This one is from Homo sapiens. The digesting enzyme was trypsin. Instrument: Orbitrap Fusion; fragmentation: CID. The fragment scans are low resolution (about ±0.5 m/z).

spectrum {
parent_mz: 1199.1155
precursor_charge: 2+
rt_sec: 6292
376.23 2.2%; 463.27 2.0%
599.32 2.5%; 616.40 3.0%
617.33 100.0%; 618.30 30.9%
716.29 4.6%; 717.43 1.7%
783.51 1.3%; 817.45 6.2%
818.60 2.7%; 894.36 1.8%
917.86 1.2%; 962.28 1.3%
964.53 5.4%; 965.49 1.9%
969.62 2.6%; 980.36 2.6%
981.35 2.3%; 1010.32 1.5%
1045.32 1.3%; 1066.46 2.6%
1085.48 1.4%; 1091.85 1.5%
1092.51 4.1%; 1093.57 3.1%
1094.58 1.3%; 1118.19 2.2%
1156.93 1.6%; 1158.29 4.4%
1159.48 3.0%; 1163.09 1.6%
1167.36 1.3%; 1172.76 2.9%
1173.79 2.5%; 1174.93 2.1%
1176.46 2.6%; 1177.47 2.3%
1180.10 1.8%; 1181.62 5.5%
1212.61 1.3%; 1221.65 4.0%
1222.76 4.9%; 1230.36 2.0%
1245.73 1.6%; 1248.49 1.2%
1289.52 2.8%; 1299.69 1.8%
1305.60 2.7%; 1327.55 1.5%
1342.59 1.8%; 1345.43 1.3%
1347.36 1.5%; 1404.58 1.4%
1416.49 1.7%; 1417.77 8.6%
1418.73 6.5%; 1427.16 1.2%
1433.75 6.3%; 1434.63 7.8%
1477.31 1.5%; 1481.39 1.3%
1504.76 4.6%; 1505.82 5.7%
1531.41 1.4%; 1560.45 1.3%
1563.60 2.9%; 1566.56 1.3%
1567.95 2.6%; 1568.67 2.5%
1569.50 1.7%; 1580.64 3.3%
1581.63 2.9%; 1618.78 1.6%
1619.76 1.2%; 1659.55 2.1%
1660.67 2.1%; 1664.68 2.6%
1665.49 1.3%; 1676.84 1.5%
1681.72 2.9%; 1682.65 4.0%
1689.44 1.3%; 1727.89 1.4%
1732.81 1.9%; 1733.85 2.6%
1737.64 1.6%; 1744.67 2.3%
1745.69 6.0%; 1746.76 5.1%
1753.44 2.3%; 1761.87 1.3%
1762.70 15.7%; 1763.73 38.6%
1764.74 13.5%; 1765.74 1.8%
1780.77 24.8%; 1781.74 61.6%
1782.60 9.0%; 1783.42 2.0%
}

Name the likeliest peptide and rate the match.
ITYGETGGNSPVQEFTVPGSK[+229.1629]
How sure: 0.99

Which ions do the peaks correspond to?
376.23 [y1 +K[+229.1629]] | 463.27 [y2 +S] | 617.33 [y4 +PG] | 716.29 [y5 +V] | 817.45 [y6 +T] | 964.53 [y7 +F] | 1093.57 [y8 +E] | 1221.65 [y9 +Q] | 1417.77 [y11 +PV] | 1504.76 [y12 +S] | 980.36 [b10] | 1176.46 [b12 +PV] | 1433.75 [b14 +QE] | 1580.64 [b15 +F] | 1681.72 [b16 +T] | 1780.77 [b17 +V] | 599.32 [y4-H2O] | 1563.60 [b15-NH3] | 1664.68 [b16-NH3] | 1762.70 [b17-H2O] | 1763.73 [b17-NH3] | 618.30 [y4 M+1] | 717.43 [y5 M+1] | 818.60 [y6 M+1] | 965.49 [y7 M+1] | 1094.58 [y8 M+1] | 1177.47 [b12 M+1] | 1418.73 [y11 M+1] | 1581.63 [b15 M+1] | 1665.49 [b16-NH3 M+1] | 1764.74 [b17-NH3 M+1]

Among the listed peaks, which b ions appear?
b10, b12, b14, b15, b16 and b17.

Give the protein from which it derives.
Fibronectin (FN1, P02751), residues 1571 to 1591.